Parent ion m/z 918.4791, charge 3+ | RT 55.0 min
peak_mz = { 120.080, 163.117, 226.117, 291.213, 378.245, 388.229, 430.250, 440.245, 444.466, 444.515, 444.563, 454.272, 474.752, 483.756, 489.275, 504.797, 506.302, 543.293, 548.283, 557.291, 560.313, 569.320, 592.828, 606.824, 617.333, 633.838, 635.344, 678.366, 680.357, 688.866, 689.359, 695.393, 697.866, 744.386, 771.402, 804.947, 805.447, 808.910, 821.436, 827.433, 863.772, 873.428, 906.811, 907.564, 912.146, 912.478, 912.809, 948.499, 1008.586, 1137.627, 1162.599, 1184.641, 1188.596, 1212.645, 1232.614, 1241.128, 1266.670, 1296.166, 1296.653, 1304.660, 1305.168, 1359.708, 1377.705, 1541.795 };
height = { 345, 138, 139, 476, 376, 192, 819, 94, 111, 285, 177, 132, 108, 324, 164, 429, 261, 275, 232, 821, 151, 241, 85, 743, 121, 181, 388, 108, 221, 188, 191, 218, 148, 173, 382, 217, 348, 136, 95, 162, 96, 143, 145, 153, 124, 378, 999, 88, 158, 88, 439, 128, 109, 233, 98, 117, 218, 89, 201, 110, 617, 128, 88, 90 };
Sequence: [+144.1021]-ERPPAPSSFVFQEETK[+144.1021]EQSK[+144.1021] 0.99
Modifications: an iTRAQ 4-plex tag on the N-terminus, an iTRAQ 4-plex tag on K16 and an iTRAQ 4-plex tag on K20
Precursor error: -8.8 ppm
Intensity explained: 75%
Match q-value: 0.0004
Measured neutral mass: 2752.415 Da
Order taken from the database: P3-A5, P6-S7
Peaks accounted for: 120.080 imm(F), 291.213 y1, 378.245 y2, 430.250 b2, 440.245 b7 2+, 454.272 y5 2+, 474.752 b8-H2O 2+, 483.756 b8 2+, 489.275 y3-NH3, 504.797 y6 2+, 506.302 y3, 548.283 b9-H2O 2+, 557.291 b9 2+, 560.313 y7-H2O 2+, 569.320 y7 2+, 606.824 b10 2+, 617.333 y4-H2O, 633.838 y8 2+, 635.344 y4, 678.366 b5-NH3, 680.357 b11 2+, 688.866 y9-H2O 2+, 689.359 y9-NH3 2+, 695.393 b5, 697.866 y9 2+, 744.386 b12 2+, 771.402 y10 2+, 808.910 b13 2+, 827.433 y19 3+, 873.428 b14 2+, 912.478 precursor-H2O 3+, 912.809 precursor-NH3 3+, 948.499 b8-H2O, 1008.586 y6, 1137.627 y7, 1162.599 y18 2+, 1184.641 a10, 1188.596 b18 2+, 1212.645 b10, 1266.670 y8, 1359.708 b11, 1377.705 y9-NH3, 1541.795 y10

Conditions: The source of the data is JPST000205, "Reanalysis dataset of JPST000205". The analysed material came from Homo sapiens. Experimental condition: strain: HCT116; material: cells; health: colorectal cancer; itraq mix: metastatic clone (116, 117) vs non-metastatic parent clone (114, 115). Digest: trypsin. Data were collected on LTQ Orbitrap Velos.